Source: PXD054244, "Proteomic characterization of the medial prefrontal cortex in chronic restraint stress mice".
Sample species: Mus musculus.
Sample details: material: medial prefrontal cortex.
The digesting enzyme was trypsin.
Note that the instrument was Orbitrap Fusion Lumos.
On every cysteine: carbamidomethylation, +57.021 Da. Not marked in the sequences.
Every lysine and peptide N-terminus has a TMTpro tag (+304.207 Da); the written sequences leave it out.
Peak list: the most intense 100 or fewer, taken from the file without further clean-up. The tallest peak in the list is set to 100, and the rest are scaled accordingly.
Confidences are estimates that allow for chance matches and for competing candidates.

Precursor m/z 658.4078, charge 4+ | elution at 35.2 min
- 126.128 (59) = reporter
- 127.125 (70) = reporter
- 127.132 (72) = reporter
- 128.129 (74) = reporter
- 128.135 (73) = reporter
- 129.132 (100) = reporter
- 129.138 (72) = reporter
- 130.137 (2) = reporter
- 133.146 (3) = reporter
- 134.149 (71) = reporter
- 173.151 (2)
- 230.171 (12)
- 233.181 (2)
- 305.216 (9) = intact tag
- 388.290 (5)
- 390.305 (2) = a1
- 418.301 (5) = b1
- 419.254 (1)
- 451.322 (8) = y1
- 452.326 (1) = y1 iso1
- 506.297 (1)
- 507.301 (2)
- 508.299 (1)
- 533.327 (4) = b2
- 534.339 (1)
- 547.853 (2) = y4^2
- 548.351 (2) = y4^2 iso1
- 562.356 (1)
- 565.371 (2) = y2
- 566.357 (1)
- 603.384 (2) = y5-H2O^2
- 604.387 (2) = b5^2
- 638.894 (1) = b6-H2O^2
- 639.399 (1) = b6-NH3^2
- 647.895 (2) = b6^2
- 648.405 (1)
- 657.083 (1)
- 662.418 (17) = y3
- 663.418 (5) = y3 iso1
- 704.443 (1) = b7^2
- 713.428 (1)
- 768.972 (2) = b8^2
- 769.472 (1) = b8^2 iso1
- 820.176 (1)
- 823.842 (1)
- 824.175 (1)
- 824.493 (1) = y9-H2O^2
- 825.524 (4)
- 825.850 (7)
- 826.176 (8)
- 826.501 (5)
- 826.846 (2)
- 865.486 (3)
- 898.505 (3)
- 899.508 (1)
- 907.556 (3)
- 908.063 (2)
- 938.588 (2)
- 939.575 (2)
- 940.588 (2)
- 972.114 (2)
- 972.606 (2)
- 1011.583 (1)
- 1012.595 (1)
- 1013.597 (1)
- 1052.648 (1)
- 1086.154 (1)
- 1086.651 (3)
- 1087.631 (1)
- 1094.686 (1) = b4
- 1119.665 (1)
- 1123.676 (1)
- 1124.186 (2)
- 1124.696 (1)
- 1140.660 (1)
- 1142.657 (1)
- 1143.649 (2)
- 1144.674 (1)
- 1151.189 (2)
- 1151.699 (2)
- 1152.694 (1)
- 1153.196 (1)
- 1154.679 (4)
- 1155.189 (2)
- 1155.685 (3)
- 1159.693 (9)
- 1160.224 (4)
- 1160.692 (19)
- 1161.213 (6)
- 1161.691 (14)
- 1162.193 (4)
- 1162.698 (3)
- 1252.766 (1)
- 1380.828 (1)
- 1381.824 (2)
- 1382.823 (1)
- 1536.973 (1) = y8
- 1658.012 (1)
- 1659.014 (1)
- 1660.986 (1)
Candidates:
#1 LDKELSIEKPNK (90%)
Mods: only the fixed ones | Formula: C94[13C]28H208N20[15N]8O33 | Error: -5.3 ppm | Bonds covered: 10 of 11 | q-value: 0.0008 | Observed mass: 2629.602 Da | Stretches of unproven order: K3-E4